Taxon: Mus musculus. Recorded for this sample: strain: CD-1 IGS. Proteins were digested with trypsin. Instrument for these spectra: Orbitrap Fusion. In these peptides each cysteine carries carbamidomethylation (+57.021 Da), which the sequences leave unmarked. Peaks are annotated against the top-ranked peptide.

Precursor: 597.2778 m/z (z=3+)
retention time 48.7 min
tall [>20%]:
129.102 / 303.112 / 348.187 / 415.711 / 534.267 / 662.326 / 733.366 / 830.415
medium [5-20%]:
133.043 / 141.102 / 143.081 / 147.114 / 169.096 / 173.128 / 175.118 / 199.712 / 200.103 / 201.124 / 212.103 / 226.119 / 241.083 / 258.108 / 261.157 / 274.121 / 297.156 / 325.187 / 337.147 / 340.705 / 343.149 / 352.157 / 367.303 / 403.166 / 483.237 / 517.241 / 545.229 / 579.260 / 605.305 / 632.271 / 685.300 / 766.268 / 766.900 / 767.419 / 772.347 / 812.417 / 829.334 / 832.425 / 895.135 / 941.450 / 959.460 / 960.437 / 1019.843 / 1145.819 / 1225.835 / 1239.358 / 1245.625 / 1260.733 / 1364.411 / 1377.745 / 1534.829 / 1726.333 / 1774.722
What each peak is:
147.114,y1 +K
261.157,y2 +N
348.187,y3 +S
534.267,y4 +W
605.305,y5 +A
662.326,y6 +G
733.366,y7 +A
830.415,y8 +P
415.711,y8^2+
959.460,y9 +E
143.081,b2 +AA
303.112,b3 +C
632.271,b6 +LES
129.102,y1-18
517.241,y4-17
941.450,y9-18
685.300,b7-18
141.102,internal PA-28
169.096,internal PA
200.103,internal AQ
226.119,internal PAG
258.108,internal QE
274.121,internal CL
297.156,internal PAGA
403.166,internal CLE
483.237,internal PAGAW
133.043,imm C(cam)
Proposed sequence: AACLESAQEPAGAWSNK
Certainty: 0.99
Not ruled out: -
PTMs: only the fixed ones; Chemical formula: C75H116N22O27S; Mass error: +0.8 ppm; Intensity explained: 67%; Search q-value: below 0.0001; Measured neutral mass: 1788.812 Da; Residues the ladder does not order: L4-S6, A7-Q8